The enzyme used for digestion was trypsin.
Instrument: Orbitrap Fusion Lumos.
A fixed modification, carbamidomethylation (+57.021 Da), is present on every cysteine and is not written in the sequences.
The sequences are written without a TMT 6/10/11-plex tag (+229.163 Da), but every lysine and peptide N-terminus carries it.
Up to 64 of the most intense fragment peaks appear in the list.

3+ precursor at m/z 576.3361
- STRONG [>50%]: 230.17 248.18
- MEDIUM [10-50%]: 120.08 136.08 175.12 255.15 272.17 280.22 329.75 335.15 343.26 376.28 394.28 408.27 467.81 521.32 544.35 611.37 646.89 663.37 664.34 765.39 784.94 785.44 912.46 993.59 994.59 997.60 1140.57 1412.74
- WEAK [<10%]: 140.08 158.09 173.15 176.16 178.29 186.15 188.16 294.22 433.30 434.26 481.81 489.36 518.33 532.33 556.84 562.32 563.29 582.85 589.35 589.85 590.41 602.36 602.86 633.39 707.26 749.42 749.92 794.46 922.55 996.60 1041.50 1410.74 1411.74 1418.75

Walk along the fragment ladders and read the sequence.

The precursor at m/z 576.3361 with charge 3+ has a neutral mass of 1725.986 Da.

Reading the y ions from the C-terminus, with water plus a proton (19.018) as the start:
y1 175.12: +156.10 = R
y2 272.17: +97.05 = P
y? 563.29: +291.12 = a mass that would fit Q + Y
y? 664.34: +101.05 = T
y? 765.39: +101.05 = T
y? 912.46: +147.07 = F
y? 1041.50: +129.04 = E
y? 1140.57: +99.07 = V
Delta mass, final y ion to intact peptide (MH+): 586.42 = K(+229.16) with the terminal +229.16

The steps fix KVEFTT<291.12>PR, where a mass stands for residues that they leave open.

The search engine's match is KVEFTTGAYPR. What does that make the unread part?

291.12 Da is GAY, whose residues add up to 291.122.
Total: 1725.982 Da calculated, 1725.986 Da from the precursor.

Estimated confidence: 0.99
Matched peaks: imm(F) at 120.08, imm(Y) at 136.08, y1-NH3 at 158.09, y1 at 175.12, tag ion at 230.17, y2-NH3 at 255.15, y2 at 272.17, b1++ at 294.22, b3++ at 408.27, b4++ at 481.81, b5++ at 532.33, y5 at 563.29, b6++ at 582.85, b7-H2O++ at 602.36, b7-H2O++ isotope at 602.86, b7++ at 611.37, b8++ at 646.89, y6 at 664.34, y7 at 765.39, y8 at 912.46, y9 at 1041.50, y10 at 1140.57